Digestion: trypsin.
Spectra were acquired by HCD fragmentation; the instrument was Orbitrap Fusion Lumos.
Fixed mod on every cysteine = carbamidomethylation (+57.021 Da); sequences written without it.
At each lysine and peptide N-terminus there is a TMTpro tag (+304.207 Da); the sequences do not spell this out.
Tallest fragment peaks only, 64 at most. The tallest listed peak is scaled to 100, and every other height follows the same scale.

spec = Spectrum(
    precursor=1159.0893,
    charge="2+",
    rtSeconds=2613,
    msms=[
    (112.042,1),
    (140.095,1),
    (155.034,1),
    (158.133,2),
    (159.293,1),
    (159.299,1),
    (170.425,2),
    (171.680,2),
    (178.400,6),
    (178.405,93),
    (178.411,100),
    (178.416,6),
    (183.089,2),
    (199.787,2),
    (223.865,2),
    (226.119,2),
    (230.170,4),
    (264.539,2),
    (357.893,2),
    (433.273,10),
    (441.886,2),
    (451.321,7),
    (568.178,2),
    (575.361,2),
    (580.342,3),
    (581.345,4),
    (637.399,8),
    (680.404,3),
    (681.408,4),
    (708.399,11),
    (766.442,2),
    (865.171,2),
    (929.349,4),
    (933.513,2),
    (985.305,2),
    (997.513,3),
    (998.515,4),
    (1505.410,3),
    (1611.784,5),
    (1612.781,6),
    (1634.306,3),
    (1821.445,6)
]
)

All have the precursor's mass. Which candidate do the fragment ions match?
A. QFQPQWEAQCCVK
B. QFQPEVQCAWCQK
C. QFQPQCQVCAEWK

Which one? C, QFQPQCQVCAEWK.

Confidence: 0.99
Peak annotations:
* 433.273 = b1
* 451.321 = y1
* 580.342 = b2
* 637.399 = y2
* 680.404 = a3
* 708.399 = b3
* 766.442 = y3
* 933.513 = b5
* 997.513 = y5